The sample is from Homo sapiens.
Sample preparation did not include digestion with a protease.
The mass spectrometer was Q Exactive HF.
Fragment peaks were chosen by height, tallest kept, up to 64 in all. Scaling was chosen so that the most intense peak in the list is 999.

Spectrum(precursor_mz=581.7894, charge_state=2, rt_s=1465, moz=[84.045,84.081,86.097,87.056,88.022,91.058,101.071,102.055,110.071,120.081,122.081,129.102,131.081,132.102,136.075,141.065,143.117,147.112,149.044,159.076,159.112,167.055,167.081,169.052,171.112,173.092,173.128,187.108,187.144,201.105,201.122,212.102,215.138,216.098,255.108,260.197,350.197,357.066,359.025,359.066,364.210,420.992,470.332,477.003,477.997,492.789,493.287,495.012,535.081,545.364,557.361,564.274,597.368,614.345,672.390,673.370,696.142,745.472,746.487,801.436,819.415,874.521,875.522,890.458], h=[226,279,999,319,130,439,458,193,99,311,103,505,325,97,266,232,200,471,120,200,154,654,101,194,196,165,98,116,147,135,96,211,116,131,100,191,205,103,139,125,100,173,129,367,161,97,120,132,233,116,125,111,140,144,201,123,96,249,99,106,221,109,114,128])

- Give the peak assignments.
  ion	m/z
immonium L/I	86.097
y1-H2O	129.102
y1	147.112
a2	131.081
immonium N	87.056
immonium K-NH3	84.081
b2-H2O	141.065
y7	819.415
y6	672.390
b2	159.076
y2	260.197
y4	470.332
y8	890.458
y5	557.361
b3-H2O	255.108

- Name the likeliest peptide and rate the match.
  1) GTNAM[Oxidation]DSPLLK 0.90

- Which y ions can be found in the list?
  y1, y2, y4, y5, y6, y7 and y8.